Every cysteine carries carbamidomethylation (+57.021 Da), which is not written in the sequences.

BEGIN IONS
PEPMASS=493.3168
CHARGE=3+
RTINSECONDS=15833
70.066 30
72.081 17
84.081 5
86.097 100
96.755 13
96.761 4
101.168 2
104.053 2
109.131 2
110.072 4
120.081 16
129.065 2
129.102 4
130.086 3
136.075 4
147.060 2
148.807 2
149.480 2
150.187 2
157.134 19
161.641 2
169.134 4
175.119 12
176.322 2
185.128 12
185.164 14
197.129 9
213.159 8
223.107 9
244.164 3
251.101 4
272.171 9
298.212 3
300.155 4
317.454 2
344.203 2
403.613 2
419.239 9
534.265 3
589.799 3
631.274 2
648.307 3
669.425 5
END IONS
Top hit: ALLVLADLPSLKPK
Estimated confidence: 90%
Precursor mass error: +0.4 ppm | Bonds covered: 4 of 13 | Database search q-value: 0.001 | Observed mass: 1476.929 Da | Order not fixed by the main ion series: A1-L2, V4-L8, P9-K12, P13-K14
Annotated peaks: 70.07 (imm P); 72.08 (imm V); 84.08 (imm K-17); 86.10 (imm L/I); 129.10 (y1-18); 130.09 (y1-17); 157.13 (a2); 185.13 (b2); 185.16 (internal-LV-28); 213.16 (internal-LV); 244.16 (y2); 298.21 (b3); 300.16 (internal-LAD); 669.43 (y6)

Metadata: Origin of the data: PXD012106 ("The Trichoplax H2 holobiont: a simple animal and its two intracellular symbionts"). Sample organism: Trichoplax sp. H2. Sample details: material: whole animals. Enzymatic digestion was performed using trypsin. MS instrument: Q Exactive | fragmentation: HCD.